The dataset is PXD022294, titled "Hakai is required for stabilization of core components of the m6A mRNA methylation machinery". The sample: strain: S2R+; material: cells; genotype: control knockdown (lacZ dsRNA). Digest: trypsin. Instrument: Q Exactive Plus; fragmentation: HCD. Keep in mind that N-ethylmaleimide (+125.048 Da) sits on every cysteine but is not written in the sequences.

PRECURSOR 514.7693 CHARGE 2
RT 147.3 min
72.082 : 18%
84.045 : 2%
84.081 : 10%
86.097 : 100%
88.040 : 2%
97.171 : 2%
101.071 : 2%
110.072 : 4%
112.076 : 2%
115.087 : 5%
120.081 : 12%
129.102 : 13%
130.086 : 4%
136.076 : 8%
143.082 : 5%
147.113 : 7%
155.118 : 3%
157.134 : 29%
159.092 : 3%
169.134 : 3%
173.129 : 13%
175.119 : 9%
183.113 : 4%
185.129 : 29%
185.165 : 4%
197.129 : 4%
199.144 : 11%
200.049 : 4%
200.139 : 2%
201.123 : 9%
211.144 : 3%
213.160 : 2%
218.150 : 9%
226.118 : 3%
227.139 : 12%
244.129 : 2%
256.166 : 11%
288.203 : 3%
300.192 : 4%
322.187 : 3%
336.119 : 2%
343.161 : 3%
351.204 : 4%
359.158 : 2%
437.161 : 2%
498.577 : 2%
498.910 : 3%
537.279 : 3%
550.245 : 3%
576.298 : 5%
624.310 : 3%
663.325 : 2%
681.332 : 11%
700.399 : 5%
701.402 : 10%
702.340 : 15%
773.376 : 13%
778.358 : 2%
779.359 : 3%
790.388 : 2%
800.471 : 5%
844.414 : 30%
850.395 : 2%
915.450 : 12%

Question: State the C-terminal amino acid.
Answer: Residue: arginine (R).

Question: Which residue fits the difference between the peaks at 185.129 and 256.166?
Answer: Observed 71.037, residue mass 71.037, matched to alanine (A).

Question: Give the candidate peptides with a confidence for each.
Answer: LAAAWCLR (near certain)

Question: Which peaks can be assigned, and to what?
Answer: [(86.097, "imm. L/I"), (115.087, "int(AA-CO)"), (143.082, "int(AA)"), (157.134, "a2"), (159.092, "imm. W"), (175.119, "y1"), (185.129, "b2"), (256.166, "b3"), (288.203, "y2"), (343.161, "y4-NH3^2+"), (702.340, "y4"), (773.376, "y5"), (844.414, "y6"), (915.450, "y7")]
Probable second peptide in the scan: CHALLDAIDKDAK, charge 3, m/z 513.26; its peaks: y1 147.113, y2 218.150, b3 437.161, b4 550.245, y5 576.298, b5 663.325, b6 778.358